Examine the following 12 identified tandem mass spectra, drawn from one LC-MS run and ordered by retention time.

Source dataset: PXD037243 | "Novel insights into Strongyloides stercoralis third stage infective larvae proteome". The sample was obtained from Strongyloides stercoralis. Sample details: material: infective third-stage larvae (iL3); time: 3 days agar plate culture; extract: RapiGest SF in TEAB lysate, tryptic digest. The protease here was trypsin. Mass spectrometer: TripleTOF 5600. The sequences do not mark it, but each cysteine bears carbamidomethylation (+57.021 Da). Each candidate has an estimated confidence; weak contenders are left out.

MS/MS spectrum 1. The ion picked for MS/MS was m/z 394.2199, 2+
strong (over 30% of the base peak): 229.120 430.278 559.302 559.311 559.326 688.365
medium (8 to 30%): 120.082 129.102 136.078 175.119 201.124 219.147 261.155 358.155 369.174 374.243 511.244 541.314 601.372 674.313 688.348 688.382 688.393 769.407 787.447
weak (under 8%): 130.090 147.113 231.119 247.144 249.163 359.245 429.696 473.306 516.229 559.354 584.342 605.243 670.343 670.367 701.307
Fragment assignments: [(175.119, "y1 +R"), (359.245, "y3 +AI"), (430.278, "y4 +A"), (559.326, "y5 +E"), (688.365, "y6 +E"), (229.120, "b2 +VE"), (358.155, "b3 +E"), (541.314, "y5-H2O"), (670.343, "y6-H2O"), (201.124, "a2")]
Candidates:
1. VEEAAIR 99%

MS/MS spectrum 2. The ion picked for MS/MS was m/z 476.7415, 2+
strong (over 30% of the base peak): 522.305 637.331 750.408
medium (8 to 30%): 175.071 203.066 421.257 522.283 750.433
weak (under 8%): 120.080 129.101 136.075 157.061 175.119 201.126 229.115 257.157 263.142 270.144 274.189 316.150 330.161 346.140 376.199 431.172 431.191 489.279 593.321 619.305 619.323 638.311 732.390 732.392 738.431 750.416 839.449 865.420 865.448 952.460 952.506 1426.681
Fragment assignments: [(175.119, "y1 +R"), (274.189, "y2 +V"), (421.257, "y3 +F"), (522.305, "y4 +T"), (637.331, "y5 +D"), (750.416, "y6 +L"), (865.448, "y7 +D"), (203.066, "b2 +SD"), (316.150, "b3 +L"), (619.323, "y5-H2O"), (175.071, "a2"), (120.080, "Imm-F")]
Candidates:
1. SDLDTFVR 99%

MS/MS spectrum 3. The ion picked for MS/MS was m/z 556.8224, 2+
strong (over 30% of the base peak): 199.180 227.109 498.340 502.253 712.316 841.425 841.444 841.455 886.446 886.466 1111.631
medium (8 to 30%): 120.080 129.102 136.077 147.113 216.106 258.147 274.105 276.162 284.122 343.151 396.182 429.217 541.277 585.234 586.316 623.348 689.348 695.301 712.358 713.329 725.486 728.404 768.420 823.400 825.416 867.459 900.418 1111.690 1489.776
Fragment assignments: [(498.340, "y4"), (728.404, "y6 +DD"), (886.466, "y8 +GT"), (712.358, "b7"), (199.180, "a2")]
Candidates:
1. ILGTDDPILR 90%

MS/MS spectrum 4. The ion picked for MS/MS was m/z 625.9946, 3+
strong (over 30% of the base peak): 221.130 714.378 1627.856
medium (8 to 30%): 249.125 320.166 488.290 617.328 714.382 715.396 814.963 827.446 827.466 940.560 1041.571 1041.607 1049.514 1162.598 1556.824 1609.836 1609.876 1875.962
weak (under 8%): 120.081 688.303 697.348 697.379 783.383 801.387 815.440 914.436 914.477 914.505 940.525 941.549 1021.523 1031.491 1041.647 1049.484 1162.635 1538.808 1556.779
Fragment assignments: [(488.290, "y4"), (617.328, "y5 +E"), (714.378, "y6 +P"), (827.466, "y7 +L"), (940.560, "y8 +L"), (1041.607, "y9 +T"), (697.379, "y12++ +TNH"), (1556.824, "y13 +Y"), (1627.856, "y14 +A"), (249.125, "b2 +TF"), (320.166, "b3 +A"), (1049.514, "b9"), (1162.598, "b10 +L"), (697.348, "y6-NH3"), (1538.808, "y13-H2O"), (1609.836, "y14-H2O"), (1031.491, "b9-H2O"), (221.130, "a2"), (1021.523, "a9"), (1875.962, "p"), (120.081, "Imm-F")]
Candidates:
1. TFAYTNHTLLPEALER 99%

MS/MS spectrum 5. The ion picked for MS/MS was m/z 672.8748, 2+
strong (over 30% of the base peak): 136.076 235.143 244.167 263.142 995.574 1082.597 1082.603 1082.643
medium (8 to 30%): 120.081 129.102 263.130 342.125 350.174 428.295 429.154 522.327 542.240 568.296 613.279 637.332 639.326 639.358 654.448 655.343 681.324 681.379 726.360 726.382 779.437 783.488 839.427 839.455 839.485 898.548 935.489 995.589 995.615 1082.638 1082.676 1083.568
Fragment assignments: [(244.167, "y2 +PK"), (428.295, "y4 +AI"), (654.448, "y6 +LI"), (783.488, "y7 +E"), (995.574, "y9 +PD"), (1082.603, "y10 +S"), (263.142, "b2 +YV"), (350.174, "b3 +S"), (129.102, "y1-H2O"), (1083.568, "b10-H2O"), (235.143, "a2"), (568.296, "internal PDELI"), (136.076, "Imm-Y")]
Candidates:
1. YVSPDELIAIPK 99%

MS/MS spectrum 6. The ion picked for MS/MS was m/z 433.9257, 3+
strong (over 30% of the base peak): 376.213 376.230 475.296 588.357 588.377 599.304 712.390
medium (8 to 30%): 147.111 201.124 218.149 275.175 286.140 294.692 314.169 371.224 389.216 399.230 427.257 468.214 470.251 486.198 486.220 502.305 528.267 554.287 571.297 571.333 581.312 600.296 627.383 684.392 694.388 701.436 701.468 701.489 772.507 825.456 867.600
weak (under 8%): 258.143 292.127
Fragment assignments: [(147.111, "y1 +K"), (218.149, "y2 +A"), (275.175, "y3 +G"), (376.213, "y4 +T"), (475.296, "y5 +V"), (588.377, "y6 +L"), (294.692, "y6++"), (701.468, "y7 +L"), (772.507, "y8 +A"), (286.140, "b3 +IGD"), (399.230, "b4 +I"), (528.267, "b5 +E"), (599.304, "b6 +A"), (712.390, "b7 +L"), (825.456, "b8 +L"), (201.124, "y2-NH3"), (694.388, "b7-H2O"), (258.143, "a3"), (684.392, "a7"), (427.257, "internal IEAL")]
Candidates:
1. IGDIEALLVTGAK 99%

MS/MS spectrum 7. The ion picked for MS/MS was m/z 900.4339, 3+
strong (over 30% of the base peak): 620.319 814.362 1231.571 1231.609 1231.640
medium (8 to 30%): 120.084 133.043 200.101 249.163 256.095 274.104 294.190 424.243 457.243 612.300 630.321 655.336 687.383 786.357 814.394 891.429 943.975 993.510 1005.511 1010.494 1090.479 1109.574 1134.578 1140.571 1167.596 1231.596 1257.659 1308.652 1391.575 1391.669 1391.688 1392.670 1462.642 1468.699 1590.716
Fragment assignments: [(457.243, "y3 +YFK"), (620.319, "y4 +Y"), (1005.511, "y8"), (1231.596, "y10 +PE"), (1462.642, "y12 +AC"), (1590.716, "y14 +GA"), (274.104, "b3 +DSA"), (814.362, "b8"), (1010.494, "b10 +PV"), (1109.574, "b11 +V"), (1308.652, "b14 +GAA"), (1468.699, "b15 +C"), (256.095, "b3-H2O"), (200.101, "internal GAA"), (612.300, "internal PESNAL"), (133.043, "Imm-C(cam)")]
Candidates:
1. DSALGCPIPVVGAACPESNALYYFK 90%

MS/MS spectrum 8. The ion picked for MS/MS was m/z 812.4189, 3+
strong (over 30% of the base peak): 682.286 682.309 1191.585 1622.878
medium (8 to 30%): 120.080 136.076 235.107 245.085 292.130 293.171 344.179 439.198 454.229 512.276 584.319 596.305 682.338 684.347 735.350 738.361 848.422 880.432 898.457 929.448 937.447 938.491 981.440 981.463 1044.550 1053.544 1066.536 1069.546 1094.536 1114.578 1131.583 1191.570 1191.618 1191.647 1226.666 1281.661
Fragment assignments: [(981.463, "y8"), (1094.536, "y9 +L"), (1191.585, "y10 +P"), (596.305, "y10++"), (1044.550, "b10"), (1131.583, "b11 +S"), (1226.666, "b12-H2O"), (512.276, "internal PALTE"), (120.080, "Imm-F")]
Candidates:
1. LAPALTESNFSLPLNEVEESFK 90%

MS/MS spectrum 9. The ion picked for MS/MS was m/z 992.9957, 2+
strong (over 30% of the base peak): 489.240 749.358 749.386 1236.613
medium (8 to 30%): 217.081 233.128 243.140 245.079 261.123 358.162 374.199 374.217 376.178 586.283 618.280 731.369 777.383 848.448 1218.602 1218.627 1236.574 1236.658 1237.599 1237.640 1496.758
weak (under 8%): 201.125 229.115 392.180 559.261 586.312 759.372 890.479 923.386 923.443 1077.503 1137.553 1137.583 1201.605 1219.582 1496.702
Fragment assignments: [(376.178, "y3 +DEL"), (749.358, "y6 +PYL"), (848.448, "y7 +V"), (1077.503, "y9 +DN"), (201.125, "b2 +LS"), (1137.553, "b11"), (1236.613, "b12 +V"), (1496.702, "b14 +PY"), (358.162, "y3-H2O"), (731.369, "y6-H2O"), (777.383, "b8-H2O"), (890.479, "b9-H2O"), (1218.602, "b12-H2O"), (1219.582, "b12-NH3"), (392.180, "internal YLD"), (489.240, "internal PYLD"), (618.280, "internal PYLDE")]
Candidates:
1. LSISSYGSIDNVPYLDEL 90%

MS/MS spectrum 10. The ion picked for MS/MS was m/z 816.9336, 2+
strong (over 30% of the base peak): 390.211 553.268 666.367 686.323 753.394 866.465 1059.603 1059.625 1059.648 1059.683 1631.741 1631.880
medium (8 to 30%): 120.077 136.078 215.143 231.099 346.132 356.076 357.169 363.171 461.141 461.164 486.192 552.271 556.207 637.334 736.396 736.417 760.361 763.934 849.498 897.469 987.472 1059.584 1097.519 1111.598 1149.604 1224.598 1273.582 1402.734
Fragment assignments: [(637.334, "y5"), (736.396, "y6 +V"), (849.498, "y7 +I"), (1059.625, "y9 +PL"), (1402.734, "y12 +DDL"), (231.099, "b2 +TE"), (346.132, "b3 +D"), (897.469, "b8")]
Candidates:
1. TEDDLPLIVIDSFR 90%

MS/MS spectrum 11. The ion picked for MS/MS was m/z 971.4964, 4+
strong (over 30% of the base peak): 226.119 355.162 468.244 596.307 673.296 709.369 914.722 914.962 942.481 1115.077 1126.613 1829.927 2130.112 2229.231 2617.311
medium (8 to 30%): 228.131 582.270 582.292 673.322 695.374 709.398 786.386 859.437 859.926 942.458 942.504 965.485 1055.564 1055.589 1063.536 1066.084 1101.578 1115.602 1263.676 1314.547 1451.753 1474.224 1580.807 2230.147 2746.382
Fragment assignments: [(673.296, "y5"), (786.386, "y6 +I"), (942.481, "y8 +GV"), (1055.564, "y9 +L"), (1126.613, "y10 +A"), (1263.676, "y11 +H"), (1451.753, "y13 +TS"), (1580.807, "y14 +E"), (859.437, "y15++ +H"), (965.485, "y17++ +VI"), (2130.112, "y19 +TV"), (1115.077, "y20++ +V"), (2617.311, "y23 +CDI"), (2746.382, "y24 +E"), (1474.224, "y26++ +SN"), (1063.536, "y28+++ +QL"), (228.131, "b2 +IN"), (582.292, "b5 +PQE"), (695.374, "b6 +I"), (226.119, "internal PQ"), (355.162, "internal PQE"), (468.244, "internal PQEI"), (596.307, "internal PQEIQ")]
Candidates:
1. INPQEIQLSNECDIVTVVIHETSHALGVIHEMTR 99%

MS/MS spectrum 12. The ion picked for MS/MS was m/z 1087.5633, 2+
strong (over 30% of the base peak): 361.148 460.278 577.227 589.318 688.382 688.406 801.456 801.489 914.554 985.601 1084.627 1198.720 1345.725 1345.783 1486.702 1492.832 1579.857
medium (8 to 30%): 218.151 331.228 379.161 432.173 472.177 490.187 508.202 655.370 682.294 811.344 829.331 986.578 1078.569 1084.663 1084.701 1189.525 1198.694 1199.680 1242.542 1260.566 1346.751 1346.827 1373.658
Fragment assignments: [(218.151, "y2 +AK"), (331.228, "y3 +L"), (460.278, "y4 +E"), (589.318, "y5 +E"), (688.382, "y6 +V"), (801.456, "y7 +I"), (914.554, "y8 +L"), (985.601, "y9 +A"), (1084.663, "y10 +V"), (1198.694, "y11 +N"), (1345.783, "y12 +F"), (1492.832, "y13 +F"), (1579.857, "y14 +S"), (379.161, "b4"), (508.202, "b5 +E"), (829.331, "b8 +SSF"), (1189.525, "b11 +FNV"), (1260.566, "b12 +A"), (1373.658, "b13 +L"), (1486.702, "b14 +I"), (361.148, "b4-H2O"), (490.187, "b5-H2O"), (577.227, "b6-H2O"), (1242.542, "b12-H2O"), (1078.569, "p-H2O++")]
Candidates:
1. YGGTESSFFNVALIVEELAK 99%